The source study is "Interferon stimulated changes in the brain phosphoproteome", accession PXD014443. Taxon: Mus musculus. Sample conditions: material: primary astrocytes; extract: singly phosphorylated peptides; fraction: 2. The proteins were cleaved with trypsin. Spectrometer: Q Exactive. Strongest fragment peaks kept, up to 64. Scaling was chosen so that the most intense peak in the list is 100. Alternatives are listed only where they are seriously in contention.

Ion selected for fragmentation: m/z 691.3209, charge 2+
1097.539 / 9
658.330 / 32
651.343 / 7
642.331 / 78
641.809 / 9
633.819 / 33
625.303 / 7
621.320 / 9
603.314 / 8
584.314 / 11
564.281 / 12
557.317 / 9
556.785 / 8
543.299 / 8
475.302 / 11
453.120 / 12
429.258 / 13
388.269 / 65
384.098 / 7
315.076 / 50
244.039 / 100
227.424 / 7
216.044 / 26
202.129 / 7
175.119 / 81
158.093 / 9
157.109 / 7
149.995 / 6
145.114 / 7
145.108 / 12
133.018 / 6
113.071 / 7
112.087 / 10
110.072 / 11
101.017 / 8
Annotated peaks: 112.087 = imm R-NH3 | 145.108 = tag ion | 157.109 = y1-H2O | 158.093 = y1-NH3 | 175.119 = y1 | 202.129 = b1 | 429.258 = b3 | 543.299 = b4 | 557.317 = y4 | 642.331 = p-H3PO4++ | 658.330 = b5
Candidate peptides: {"(+144.10)-GLNNDS(+79.97)PERR": "confident, 99%"}
PTMs: an iTRAQ 4-plex tag on the N-terminus and phosphorylation on S6 | Chemical formula: C49[13C]3H89N19[15N]O22P | Precursor error: +0.3 ppm | Intensity explained: 38% | Cleavages seen: 6 of 9 | Protein: SLIT-ROBO Rho GTPase-activating protein 1 (Srgap1, Q91Z69) | Residues: 878-887 | Species: Mus musculus | Neutral mass: 1380.627 Da